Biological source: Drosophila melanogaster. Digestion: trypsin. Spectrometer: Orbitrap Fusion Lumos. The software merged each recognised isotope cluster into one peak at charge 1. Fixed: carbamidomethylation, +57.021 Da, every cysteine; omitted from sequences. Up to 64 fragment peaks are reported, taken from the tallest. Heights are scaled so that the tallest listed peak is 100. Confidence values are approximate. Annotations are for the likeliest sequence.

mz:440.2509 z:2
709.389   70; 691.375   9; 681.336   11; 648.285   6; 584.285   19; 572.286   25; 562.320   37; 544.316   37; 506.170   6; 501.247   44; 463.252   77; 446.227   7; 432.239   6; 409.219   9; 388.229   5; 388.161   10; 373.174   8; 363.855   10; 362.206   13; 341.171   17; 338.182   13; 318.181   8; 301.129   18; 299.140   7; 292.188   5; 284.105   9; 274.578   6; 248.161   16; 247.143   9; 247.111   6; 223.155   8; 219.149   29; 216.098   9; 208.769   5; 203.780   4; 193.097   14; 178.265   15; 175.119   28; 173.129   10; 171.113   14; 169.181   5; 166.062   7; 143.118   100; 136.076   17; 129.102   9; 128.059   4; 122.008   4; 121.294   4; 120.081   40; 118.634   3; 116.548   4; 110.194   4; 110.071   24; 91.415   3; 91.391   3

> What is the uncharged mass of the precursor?
878.487 Da, from (m/z − 1.00728) × 2.

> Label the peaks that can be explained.
* 248.161 = y2 +TK
* 362.206 = y3 +N
* 463.252 = y4 +T
* 562.320 = y5 +V
* 709.389 = y6 +F
* 171.113 = b2 +GI
* 318.181 = b3 +F
* 129.102 = y1-H2O
* 446.227 = y4-NH3
* 691.375 = y6-H2O
* 143.118 = a2
* 216.098 = int TN
* 219.149 = int FV-CO
* 247.143 = int FV
* 120.081 = immonium F

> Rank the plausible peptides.
- GIFVTNTK [0.98]